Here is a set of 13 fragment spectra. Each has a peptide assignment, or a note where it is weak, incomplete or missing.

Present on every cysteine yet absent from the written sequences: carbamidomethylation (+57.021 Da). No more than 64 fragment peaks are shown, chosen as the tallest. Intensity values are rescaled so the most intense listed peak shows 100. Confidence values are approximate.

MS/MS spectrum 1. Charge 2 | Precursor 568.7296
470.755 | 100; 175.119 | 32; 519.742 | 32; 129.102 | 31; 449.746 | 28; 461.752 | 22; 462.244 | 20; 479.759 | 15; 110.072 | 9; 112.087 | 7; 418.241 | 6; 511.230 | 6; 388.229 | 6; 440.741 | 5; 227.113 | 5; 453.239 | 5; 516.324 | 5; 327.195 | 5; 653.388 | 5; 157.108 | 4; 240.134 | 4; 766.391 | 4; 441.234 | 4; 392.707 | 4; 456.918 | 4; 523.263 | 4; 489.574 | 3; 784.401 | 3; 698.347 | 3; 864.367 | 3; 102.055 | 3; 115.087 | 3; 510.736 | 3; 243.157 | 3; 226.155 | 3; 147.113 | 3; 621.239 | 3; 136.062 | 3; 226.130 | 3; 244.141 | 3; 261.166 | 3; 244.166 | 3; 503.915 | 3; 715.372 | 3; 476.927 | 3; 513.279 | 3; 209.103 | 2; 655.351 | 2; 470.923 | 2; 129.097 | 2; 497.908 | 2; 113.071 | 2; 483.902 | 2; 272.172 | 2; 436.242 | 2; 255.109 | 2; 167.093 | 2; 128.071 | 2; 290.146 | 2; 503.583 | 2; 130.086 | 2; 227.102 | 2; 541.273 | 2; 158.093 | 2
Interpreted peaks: nothing assigned
Top hit: none found

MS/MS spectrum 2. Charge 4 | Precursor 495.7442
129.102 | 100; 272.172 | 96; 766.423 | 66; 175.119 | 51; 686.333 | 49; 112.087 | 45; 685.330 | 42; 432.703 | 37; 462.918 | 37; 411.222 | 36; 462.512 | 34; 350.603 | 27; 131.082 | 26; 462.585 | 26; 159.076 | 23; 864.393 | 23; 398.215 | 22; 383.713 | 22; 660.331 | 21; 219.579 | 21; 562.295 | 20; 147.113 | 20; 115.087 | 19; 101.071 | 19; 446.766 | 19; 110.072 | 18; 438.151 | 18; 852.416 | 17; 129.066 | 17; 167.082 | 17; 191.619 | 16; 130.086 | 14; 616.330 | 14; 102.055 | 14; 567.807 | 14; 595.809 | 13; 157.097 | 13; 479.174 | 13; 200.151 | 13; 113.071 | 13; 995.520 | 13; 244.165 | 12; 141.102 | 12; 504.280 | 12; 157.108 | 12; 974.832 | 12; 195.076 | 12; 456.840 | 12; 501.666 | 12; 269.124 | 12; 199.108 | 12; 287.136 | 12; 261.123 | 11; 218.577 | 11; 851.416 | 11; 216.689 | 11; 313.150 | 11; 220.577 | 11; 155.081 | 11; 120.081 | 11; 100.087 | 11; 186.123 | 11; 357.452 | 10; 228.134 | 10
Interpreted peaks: nothing assigned
Top hit: none found

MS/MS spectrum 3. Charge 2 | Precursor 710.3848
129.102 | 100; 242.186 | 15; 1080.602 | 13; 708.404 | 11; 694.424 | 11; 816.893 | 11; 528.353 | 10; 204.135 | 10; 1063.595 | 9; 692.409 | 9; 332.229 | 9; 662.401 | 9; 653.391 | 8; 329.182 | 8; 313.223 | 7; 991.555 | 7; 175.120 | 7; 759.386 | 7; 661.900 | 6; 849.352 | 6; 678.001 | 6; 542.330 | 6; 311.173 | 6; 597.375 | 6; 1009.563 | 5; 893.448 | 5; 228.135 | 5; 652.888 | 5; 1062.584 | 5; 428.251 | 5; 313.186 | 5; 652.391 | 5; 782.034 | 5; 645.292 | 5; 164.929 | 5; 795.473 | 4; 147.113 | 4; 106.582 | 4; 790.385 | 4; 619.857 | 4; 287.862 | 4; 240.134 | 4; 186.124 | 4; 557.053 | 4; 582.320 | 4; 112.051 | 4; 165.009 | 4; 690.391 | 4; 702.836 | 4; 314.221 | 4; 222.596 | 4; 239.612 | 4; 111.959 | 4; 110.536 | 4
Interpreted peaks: nothing assigned
Top hit: unknown

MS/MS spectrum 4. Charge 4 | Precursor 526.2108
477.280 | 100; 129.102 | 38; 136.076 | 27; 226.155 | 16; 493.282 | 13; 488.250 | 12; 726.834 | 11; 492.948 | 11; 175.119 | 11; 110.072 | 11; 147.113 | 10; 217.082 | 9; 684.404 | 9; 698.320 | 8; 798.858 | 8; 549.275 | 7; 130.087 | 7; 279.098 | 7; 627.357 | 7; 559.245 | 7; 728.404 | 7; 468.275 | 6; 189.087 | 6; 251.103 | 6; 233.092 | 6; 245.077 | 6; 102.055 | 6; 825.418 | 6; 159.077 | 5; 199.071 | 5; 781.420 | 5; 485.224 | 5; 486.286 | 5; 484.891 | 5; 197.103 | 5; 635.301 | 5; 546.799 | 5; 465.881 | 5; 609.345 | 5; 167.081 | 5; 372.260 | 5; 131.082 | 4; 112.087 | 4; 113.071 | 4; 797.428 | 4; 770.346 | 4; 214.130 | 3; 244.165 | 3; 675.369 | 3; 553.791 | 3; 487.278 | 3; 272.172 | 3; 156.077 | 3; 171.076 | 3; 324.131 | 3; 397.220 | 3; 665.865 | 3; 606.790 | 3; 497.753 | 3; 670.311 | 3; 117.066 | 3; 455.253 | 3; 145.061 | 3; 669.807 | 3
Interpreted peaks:
| m/z | ion |
|---|---|
| 175.119 | y1 |
| 549.275 | y9(2+) |
| 606.790 | y10(2+) |
| 635.301 | y11(2+) |
| 279.098 | b2 |
| 669.807 | y12-H3PO4(2+) |
| 698.320 | y13-H3PO4(2+) |
| 726.834 | y14-H3PO4(2+) |
| 770.346 | y15-H3PO4(2+) |
| 798.858 | y16-H3PO4(2+) |
| 251.103 | a2 |
| 102.055 | imm E |
| 110.072 | imm H |
| 112.087 | imm R-NH3 |
| 136.076 | imm Y |
| 670.311 | y12-H3PO4(2+) M+1 |
Top hit: YDEGSGGS(ph)GDEGRDEAHKR
Confidence: high, 98%
Calculated monoisotopic mass: 2100.8134 Da | Bond coverage: 5 of 18

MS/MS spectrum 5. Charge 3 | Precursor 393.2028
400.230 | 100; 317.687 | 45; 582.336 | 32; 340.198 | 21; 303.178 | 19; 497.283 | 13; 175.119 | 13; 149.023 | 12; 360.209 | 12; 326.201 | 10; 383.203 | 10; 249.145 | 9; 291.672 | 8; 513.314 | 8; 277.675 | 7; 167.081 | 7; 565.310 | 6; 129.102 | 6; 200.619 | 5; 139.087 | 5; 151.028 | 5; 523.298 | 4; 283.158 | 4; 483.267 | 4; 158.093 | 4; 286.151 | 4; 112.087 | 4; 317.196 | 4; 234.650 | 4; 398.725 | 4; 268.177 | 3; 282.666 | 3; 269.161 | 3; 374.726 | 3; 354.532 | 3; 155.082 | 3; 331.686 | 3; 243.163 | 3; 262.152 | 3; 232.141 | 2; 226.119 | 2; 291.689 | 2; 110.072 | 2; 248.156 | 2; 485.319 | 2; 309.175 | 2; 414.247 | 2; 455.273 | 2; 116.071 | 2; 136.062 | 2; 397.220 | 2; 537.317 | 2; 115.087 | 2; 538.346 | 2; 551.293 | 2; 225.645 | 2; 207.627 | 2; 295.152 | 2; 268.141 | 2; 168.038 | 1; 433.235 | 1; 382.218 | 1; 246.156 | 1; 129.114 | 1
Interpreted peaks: nothing assigned
Top hit: no confident match

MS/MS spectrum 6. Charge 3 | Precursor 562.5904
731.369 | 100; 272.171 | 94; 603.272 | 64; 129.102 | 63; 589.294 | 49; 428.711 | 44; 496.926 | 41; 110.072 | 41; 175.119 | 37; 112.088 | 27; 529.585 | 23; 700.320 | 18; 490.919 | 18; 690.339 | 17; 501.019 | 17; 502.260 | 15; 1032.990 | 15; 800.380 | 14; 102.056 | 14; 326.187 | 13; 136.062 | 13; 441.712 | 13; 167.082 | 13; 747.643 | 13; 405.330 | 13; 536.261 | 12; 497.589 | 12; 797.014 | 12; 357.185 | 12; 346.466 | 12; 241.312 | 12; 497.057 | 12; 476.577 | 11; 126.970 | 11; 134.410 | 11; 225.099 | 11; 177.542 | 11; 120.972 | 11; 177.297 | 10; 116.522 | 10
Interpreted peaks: nothing assigned
Top hit: no confident match

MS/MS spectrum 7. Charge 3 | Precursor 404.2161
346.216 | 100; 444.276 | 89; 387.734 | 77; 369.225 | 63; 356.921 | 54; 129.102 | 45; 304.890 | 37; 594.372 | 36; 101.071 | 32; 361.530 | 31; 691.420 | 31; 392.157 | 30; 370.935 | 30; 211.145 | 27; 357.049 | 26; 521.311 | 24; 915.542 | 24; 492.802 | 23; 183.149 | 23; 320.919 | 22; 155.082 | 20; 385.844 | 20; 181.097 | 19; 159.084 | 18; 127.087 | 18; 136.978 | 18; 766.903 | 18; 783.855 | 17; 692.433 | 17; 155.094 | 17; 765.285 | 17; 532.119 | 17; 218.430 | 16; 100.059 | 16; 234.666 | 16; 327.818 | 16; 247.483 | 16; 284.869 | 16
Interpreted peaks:
| m/z | ion |
|---|---|
| 369.225 | y3 |
| 594.372 | y5 |
| 691.420 | y6 |
| 346.216 | y6(2+) |
| 361.530 | y9(3+) |
| 387.734 | y7-H3PO4(2+) |
| 444.276 | y8-H3PO4(2+) |
| 492.802 | y9-H3PO4(2+) |
| 521.311 | y10-H3PO4(2+) |
| 101.071 | a2 |
| 127.087 | internal-GP-CO |
| 155.082 | internal-GP |
| 183.149 | internal-PL-CO |
| 211.145 | internal-PL |
| 392.157 | internal-PLT(ph) |
| 692.433 | y6 M+1 |
Top hit: AGPLT(ph)PPKPPR
Confidence: high, 99%
Calculated monoisotopic mass: 1209.6271 Da | Bond coverage: 4 of 10

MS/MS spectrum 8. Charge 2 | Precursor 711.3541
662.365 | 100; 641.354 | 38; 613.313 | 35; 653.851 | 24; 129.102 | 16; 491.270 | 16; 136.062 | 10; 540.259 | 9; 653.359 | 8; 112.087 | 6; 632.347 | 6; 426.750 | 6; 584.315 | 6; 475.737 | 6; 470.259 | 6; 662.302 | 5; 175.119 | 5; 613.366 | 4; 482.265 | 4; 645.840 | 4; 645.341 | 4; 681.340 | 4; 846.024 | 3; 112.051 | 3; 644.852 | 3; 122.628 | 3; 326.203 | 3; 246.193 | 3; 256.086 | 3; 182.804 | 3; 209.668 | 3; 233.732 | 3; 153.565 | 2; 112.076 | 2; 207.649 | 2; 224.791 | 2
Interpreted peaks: nothing assigned
Top hit: unknown

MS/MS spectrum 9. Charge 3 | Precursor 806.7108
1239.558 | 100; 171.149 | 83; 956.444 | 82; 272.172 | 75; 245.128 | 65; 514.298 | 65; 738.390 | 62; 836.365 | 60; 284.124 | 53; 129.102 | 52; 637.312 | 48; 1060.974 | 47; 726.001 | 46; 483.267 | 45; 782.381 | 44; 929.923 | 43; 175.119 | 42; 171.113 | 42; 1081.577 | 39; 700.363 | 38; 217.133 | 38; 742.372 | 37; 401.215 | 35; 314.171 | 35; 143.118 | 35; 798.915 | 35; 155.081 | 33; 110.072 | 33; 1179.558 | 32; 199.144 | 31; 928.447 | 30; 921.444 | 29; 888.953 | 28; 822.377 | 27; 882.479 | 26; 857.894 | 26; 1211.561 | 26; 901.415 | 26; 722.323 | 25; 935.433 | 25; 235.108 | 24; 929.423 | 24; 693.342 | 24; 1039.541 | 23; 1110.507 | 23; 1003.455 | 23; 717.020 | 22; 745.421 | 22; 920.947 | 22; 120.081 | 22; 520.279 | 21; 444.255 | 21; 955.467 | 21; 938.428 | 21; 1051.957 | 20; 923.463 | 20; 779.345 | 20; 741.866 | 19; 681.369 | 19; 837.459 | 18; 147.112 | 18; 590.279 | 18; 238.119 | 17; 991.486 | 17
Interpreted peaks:
| m/z | ion |
|---|---|
| 175.119 | y1 |
| 272.172 | y2 |
| 722.323 | y6 |
| 779.345 | y7 |
| 836.365 | y8 |
| 935.433 | y9 |
| 1179.558 | y11 |
| 590.279 | y11(2+) |
| 483.267 | b5 |
| 782.381 | b8 |
| 956.444 | b10 |
| 1239.558 | b13 |
| 681.369 | y7-H3PO4 |
| 738.390 | y8-H3PO4 |
| 837.459 | y9-H3PO4 |
| 1081.577 | y11-H3PO4 |
| 938.428 | b10-H2O |
| 928.447 | a10 |
| 1211.561 | a13 |
| 284.124 | internal-PGE |
| 401.215 | internal-PFVG |
| 120.081 | imm F |
Top hit: RASPAPSDSSPGEPFVGGPVSS(ph)PR
Confidence: medium, 75%
Runners-up: RASPAPSDSSPGEPFVGGPVS(ph)SPR [very low, 20%]
The site of the modification is ambiguous.

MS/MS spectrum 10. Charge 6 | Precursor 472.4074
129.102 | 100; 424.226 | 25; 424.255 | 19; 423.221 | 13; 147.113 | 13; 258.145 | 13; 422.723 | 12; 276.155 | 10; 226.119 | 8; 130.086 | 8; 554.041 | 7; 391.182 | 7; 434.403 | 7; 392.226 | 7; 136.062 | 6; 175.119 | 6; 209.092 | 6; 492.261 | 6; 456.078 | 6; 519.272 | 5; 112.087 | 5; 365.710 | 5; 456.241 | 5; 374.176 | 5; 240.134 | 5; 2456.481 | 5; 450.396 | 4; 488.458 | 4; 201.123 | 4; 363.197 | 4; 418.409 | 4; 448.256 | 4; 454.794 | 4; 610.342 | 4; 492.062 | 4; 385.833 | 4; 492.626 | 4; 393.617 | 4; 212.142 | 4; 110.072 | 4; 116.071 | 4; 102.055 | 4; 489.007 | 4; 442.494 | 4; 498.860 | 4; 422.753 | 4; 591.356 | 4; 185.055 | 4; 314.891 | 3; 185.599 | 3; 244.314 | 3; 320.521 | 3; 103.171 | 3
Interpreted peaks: nothing assigned
Top hit: no confident match

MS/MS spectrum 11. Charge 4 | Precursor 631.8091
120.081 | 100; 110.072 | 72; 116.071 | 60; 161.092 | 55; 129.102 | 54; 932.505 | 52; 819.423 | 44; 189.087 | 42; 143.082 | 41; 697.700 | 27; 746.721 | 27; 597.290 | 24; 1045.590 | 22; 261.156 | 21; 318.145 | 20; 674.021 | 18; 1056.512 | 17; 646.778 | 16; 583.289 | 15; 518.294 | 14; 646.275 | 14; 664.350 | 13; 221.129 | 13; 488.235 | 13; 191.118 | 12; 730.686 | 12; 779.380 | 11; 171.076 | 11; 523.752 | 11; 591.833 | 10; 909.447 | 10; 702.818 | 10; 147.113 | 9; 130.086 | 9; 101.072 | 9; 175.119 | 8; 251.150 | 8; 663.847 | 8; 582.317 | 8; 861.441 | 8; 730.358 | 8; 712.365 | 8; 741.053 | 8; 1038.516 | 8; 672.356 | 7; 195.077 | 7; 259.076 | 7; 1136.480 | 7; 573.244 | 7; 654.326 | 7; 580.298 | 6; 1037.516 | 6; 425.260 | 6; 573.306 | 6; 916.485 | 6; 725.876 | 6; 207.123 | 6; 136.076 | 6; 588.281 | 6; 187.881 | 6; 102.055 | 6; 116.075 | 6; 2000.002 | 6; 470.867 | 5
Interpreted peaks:
| m/z | ion |
|---|---|
| 147.113 | y1 |
| 261.156 | y2 |
| 518.294 | y4 |
| 819.423 | y7 |
| 932.505 | y8 |
| 1045.590 | y9 |
| 591.833 | y10(2+) |
| 730.358 | y19(3+) |
| 779.380 | y20(3+) |
| 189.087 | b2 |
| 129.102 | y1-H2O |
| 130.086 | y1-NH3 |
| 171.076 | b2-H2O |
| 318.145 | b3-H2O |
| 161.092 | a2 |
| 251.150 | internal-IH |
| 712.365 | internal-PERESI |
| 102.055 | imm E |
| 110.072 | imm H |
| 120.081 | imm F |
| 730.686 | y19(3+) M+1 |
Top hit: STFAGS(ph)PERESIHILSVDEKNK
Confidence: medium, 70%
Runners-up: STFAGSPERES(ph)IHILSVDEKNK [very low, 15%]
The site of the modification is ambiguous.

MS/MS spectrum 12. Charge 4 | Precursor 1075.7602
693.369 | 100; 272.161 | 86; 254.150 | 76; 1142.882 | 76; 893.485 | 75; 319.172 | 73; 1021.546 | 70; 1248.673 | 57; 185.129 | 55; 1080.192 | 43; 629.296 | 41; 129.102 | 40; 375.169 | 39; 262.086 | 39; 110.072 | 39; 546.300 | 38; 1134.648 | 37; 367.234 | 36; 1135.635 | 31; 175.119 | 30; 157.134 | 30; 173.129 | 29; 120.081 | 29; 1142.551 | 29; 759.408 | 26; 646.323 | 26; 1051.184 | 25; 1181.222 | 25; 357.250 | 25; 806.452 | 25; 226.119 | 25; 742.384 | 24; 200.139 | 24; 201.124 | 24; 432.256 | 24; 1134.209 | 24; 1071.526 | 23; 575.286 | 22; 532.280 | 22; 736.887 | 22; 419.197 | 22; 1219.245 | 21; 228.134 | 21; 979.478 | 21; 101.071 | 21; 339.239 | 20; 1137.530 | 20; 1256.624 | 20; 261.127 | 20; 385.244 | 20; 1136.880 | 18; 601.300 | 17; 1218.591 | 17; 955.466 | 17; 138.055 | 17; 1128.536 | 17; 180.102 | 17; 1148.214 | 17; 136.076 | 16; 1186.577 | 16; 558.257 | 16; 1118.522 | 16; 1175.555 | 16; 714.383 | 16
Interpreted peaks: nothing assigned
Top hit: unknown

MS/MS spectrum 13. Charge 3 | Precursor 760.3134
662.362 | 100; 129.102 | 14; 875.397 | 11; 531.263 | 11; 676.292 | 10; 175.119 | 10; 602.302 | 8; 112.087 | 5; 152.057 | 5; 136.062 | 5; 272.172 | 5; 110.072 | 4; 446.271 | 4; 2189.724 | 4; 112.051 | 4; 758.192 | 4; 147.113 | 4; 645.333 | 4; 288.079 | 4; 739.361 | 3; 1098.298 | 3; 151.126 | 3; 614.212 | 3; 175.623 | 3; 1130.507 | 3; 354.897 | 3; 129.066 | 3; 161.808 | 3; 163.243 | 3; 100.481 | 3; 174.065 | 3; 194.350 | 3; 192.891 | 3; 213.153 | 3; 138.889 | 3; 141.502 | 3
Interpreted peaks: nothing assigned
Top hit: unidentified

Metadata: The sample was prepared from Homo sapiens. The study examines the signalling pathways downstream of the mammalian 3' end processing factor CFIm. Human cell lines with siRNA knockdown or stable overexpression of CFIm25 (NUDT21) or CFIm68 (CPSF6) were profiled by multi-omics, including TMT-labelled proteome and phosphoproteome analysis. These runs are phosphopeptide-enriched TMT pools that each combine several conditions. Note that the instrument was Q Exactive HF.